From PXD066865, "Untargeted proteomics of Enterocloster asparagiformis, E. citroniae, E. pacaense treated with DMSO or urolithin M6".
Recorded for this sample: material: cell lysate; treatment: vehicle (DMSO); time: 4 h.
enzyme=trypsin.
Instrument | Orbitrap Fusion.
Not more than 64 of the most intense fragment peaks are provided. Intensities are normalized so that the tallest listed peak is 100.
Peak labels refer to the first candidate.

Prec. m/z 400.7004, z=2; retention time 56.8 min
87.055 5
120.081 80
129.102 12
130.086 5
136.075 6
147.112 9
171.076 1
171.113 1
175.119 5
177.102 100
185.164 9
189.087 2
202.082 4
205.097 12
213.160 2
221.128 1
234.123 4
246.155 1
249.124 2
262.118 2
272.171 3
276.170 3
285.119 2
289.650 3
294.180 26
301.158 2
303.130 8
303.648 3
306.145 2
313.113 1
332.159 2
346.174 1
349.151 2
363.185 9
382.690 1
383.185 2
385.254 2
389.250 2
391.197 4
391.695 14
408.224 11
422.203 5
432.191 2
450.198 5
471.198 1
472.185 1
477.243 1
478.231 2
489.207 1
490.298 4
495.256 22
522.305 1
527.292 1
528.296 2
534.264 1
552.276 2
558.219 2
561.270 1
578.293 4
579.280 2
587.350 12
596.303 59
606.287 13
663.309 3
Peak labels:
- y1+ +K, 147.11
- y2+ +F, 294.18
- y3+ +N, 408.22
- y4+ +S, 495.26
- y5+ +T, 596.30
- b2+ +GF, 205.10
- b3+ +T, 306.15
- y1-H2O+, 129.10
- y1-NH3+, 130.09
- y2-H2O+, 276.17
- y3-NH3+, 391.20
- y4-H2O+, 477.24
- y4-NH3+, 478.23
- y5-H2O+, 578.29
- y5-NH3+, 579.28
- y5-H2O++, 289.65
- y6-H2O++, 363.19
- b5-H2O+, 489.21
- a2+, 177.10
- precursor-H2O++, 391.70
- internal TS-H2O, 171.08
- internal TS, 189.09
- internal SN, 202.08
- internal FT-CO, 221.13
- internal NF-CO, 234.12
- internal FT, 249.12
- internal NF, 262.12
- internal TSN-H2O, 285.12
- internal TSN, 303.13
- internal SNF, 349.15
- internal FTSN, 450.20
- immonium N, 87.06
- immonium F, 120.08
Top candidate: GFTSNFK
ID confidence: very high
Chemical formula: C37H53N9O11 | Mass error: -0.3 ppm | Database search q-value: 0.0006